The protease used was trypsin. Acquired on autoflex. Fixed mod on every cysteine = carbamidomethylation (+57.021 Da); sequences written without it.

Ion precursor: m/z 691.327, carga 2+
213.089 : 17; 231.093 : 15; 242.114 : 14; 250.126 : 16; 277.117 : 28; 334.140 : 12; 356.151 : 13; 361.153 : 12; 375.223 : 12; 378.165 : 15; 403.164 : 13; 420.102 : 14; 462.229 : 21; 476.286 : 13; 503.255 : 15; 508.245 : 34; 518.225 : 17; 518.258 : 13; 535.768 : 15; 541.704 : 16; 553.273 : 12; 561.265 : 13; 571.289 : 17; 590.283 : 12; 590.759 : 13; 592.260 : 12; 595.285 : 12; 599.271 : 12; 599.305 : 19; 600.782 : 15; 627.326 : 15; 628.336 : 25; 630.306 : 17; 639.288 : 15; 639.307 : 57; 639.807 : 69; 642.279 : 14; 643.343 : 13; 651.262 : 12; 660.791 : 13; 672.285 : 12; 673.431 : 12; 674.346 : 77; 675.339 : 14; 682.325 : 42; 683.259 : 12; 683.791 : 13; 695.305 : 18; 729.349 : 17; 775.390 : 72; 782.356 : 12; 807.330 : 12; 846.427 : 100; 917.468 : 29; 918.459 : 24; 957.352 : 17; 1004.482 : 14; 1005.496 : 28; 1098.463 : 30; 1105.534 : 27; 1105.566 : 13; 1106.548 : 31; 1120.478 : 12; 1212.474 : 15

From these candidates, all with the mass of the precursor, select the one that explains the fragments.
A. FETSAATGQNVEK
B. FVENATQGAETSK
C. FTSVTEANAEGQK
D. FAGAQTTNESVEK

A, namely FETSAATGQNVEK.

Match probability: 99%
Fragment ions:
  846.43 y8+
  674.35 y6+
  775.39 y7+
  682.33 prec-H2O++
  917.47 y9+
  277.12 b2+
  1105.53 y11+
  599.31 y5-H2O+
  518.23 b5-H2O+
  378.17 b3+
  1004.48 y10+
  375.22 y3+
  553.27 y11++